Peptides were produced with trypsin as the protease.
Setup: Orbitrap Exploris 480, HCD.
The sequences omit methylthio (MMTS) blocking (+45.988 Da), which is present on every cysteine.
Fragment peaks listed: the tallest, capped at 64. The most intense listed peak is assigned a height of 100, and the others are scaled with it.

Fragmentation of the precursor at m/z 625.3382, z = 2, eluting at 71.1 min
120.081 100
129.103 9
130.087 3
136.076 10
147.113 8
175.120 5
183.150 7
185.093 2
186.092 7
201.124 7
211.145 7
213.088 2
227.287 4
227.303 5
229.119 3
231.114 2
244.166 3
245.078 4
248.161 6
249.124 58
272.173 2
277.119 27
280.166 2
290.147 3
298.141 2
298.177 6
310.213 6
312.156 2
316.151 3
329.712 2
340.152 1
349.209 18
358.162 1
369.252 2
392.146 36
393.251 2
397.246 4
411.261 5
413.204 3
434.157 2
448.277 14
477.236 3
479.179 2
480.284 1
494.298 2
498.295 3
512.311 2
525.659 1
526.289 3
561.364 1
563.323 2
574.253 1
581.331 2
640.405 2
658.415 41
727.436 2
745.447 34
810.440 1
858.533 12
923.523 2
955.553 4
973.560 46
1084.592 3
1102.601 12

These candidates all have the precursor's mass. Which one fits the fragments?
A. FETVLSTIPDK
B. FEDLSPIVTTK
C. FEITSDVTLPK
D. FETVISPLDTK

The peptide is FEDLSPIVTTK (B). Matched b and y ion counts: 5 for A, 13 for B, 5 for C and 6 for D.

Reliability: 99%
Interpreted peaks: 120.081 -> Imm-F; 129.103 -> y1-18; 130.087 -> y1-17; 147.113 -> y1; 183.150 -> internal-PI-28; 185.093 -> internal-SP; 201.124 -> internal-LS; 211.145 -> internal-PI; 229.119 -> internal-DL; 245.078 -> internal-ED; 248.161 -> y2; 249.124 -> a2; 277.119 -> b2; 280.166 -> internal-LSP-18; 298.141 -> internal-DLS-18; 298.177 -> internal-LSP; 310.213 -> internal-PIV; 316.151 -> internal-DLS; 329.712 -> y6^2+; 340.152 -> internal-EDL-18; 349.209 -> y3; 358.162 -> internal-EDL; 392.146 -> b3; 397.246 -> internal-SPIV; 411.261 -> internal-LSPI; 413.204 -> internal-DLSP; 448.277 -> y4; 512.311 -> internal-PIVTT; 561.364 -> y5; 574.253 -> b5-18; 640.405 -> y6-18; 658.415 -> y6; 727.436 -> y7-18; 745.447 -> y7; 858.533 -> y8; 955.553 -> y9-18; 973.560 -> y9; 1084.592 -> y10-18; 1102.601 -> y10